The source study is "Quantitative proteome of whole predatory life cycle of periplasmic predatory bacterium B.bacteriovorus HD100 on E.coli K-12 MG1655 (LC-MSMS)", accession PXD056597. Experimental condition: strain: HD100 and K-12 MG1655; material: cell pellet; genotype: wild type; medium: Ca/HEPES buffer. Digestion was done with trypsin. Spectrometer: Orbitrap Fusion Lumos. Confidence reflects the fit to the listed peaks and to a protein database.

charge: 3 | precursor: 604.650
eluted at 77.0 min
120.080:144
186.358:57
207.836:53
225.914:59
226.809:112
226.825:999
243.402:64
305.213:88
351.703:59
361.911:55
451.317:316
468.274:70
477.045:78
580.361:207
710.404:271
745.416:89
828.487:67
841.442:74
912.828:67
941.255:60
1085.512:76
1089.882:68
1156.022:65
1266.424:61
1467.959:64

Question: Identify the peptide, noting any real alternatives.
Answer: {"[TMTpro]-YLEMEDFEK[TMTpro]": 0.99}

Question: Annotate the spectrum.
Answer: 120.080 = imm F, 305.213 = intact tag, 451.317 = y1, 468.274 = b1, 580.361 = y2, 710.404 = b3, 841.442 = b4, 1085.512 = b6

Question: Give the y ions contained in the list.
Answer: y1 and y2.

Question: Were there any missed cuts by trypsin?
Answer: Count: 0.

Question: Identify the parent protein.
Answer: ATP-dependent zinc metalloprotease FtsH 1 (ftsH1, Q6MLS7), residues 390 to 398.